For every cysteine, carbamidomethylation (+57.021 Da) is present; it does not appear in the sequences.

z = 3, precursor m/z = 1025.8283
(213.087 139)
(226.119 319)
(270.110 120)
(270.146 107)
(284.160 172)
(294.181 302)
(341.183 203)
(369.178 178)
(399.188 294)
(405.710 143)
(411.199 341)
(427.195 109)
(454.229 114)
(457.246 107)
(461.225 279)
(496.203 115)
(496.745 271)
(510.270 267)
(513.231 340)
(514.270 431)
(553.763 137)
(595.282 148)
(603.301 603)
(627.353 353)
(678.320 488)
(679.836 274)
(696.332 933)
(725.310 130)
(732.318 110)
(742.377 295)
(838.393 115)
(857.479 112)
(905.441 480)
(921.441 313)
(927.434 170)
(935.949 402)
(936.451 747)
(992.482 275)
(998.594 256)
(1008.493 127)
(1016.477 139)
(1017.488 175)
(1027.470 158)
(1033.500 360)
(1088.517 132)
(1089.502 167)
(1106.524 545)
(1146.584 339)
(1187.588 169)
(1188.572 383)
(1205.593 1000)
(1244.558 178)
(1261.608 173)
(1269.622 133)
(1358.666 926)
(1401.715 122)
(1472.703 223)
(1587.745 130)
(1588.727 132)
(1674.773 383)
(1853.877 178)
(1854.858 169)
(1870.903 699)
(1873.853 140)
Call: TPAPNSQPQANVPVSDNPDLQYDIGYFK (very likely)
Molecular formula: C137H203N35O46
Monoisotopic mass: 3074.4621 Da
Intensity explained: 79%
Bonds covered: 19 of 27
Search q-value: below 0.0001
Observed mass: 3074.463 Da
Matched peaks:
- b(12), 1205.593
- b(7), 696.332
- y(11), 1358.666
- y(16)^2+ 13C, 936.451
- y(16), 1870.903
- b(11), 1106.524
- b(7)-H2O, 678.320
- y(7), 905.441
- y(4), 514.270
- y(16)^2+, 935.949
- b(12)-NH3, 1188.572
- y(14), 1674.773
- y(8), 1033.500
- y(5), 627.353
- PQAN internal, 411.199
- PVSDN internal, 513.231
- y(9), 1146.584
- QP internal, 226.119
- b(9), 921.441
- y(2), 294.181
- y(6), 742.377
- PVSD internal, 399.188
- b(10), 992.482
- y(11)^2+, 679.836
- PQANV internal, 510.270
- y(12), 1472.703
- y(16)-NH3, 1853.877
- y(8)-NH3 13C, 1017.488
- y(10), 1261.608
- PVS internal, 284.160
- y(16)-NH3^2+, 927.434
- b(12)-H2O, 1187.588
- b(11)-NH3, 1089.502
- PAPNSQ internal, 595.282
- PD internal, 213.087
- y(8)-NH3, 1016.477
- b(11)-H2O, 1088.517
- y(13), 1587.745
- b(14), 1401.715
- PDLQ internal, 454.229
- PDLQYD internal, 732.318
- PNSQ internal, 427.195
- b(3), 270.146
- y(3), 457.246

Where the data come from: Sample origin: Ectocarpus siliculosus. Sample details: strain: Ec32; material: histones from isolated nuclei; extract: acid-extracted histones, SDS-PAGE gel band, protease digest. Protease for the digest: trypsin. Acquisition details: instrument Q Exactive HF-X, fragmentation HCD.